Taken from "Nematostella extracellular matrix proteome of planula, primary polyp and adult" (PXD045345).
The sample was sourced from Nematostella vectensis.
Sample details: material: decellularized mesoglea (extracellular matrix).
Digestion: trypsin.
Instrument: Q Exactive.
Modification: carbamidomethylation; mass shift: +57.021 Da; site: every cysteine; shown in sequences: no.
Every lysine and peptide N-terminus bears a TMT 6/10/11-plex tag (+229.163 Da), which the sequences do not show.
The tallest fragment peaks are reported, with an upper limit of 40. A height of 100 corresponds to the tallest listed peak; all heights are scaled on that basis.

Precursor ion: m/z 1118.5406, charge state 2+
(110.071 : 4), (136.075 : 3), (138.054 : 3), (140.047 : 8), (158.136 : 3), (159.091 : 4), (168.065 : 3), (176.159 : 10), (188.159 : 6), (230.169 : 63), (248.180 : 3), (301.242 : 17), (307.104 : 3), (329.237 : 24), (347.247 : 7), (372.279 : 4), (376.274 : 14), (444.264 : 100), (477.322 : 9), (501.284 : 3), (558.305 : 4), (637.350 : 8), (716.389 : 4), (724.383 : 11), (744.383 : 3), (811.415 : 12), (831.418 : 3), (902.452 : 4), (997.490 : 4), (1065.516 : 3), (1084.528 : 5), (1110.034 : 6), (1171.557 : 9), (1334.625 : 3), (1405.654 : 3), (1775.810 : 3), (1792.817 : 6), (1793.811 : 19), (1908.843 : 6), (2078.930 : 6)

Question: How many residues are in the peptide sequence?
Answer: The peptide is 16 residues long.

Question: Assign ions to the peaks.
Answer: immonium Y 136.075 | immonium W 159.091 | whole tag 230.169 | a1 301.242 | b1 329.237 | y1 376.274 | b2 444.264 | y2 477.322 | b3 501.284 | b4 558.305 | y3 637.350 | a5 716.389 | y4 724.383 | b5 744.383 | y5 811.415 | b6 831.418 | b7 902.452 | y6 997.490 | b8 1065.516 | y7 1084.528 | y8 1171.557 | y9 1334.625 | y10 1405.654 | y14 1792.817

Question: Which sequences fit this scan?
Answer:
1. VN[Deamidated]GGWSAYSSWSSCTK | 0.99

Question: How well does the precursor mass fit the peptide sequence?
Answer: Error in ppm: -0.3 (calculated m/z 1118.5409).

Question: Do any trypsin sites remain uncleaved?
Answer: Missed cleavages: none.